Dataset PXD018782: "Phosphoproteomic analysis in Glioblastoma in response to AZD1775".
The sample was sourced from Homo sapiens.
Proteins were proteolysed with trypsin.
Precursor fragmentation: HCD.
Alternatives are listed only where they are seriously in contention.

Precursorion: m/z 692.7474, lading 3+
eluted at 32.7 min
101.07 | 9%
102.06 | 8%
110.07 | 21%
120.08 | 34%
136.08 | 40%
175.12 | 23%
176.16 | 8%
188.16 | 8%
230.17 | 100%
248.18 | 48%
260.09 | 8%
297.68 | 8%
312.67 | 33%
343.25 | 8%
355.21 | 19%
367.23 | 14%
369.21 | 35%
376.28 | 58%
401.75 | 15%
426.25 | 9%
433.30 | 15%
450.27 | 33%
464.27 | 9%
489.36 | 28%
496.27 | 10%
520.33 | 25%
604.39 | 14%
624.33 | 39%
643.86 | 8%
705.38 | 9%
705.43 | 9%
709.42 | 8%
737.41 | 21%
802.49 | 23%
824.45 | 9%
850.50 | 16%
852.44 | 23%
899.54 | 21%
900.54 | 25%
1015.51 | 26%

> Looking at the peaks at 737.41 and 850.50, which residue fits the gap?
The interval measures 113.09 and matches leucine or isoleucine (L/I), residue mass 113.08.

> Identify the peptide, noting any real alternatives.
[TMT6plex]-HEQILVLDPPTDLK[TMT6plex]
How sure: 0.99

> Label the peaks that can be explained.
376.28 [y1]; 489.36 [y2]; 604.39 [y3]; 705.43 [y4]; 802.49 [y5]; 401.75 [y5 2+]; 899.54 [y6]; 450.27 [y6 2+]; 367.23 [b1]; 496.27 [b2]; 624.33 [b3]; 312.67 [b3 2+]; 737.41 [b4]; 369.21 [b4 2+]; 850.50 [b5]; 709.42 [a4]; 101.07 [immonium Q]; 102.06 [immonium E]; 110.07 [immonium H]; 230.17 [cleaved tag]

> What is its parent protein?
Vesicle-associated membrane protein-associated protein A (VAPA, Q9P0L0), residues 11 to 24.

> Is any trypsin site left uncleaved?
The peptide contains none.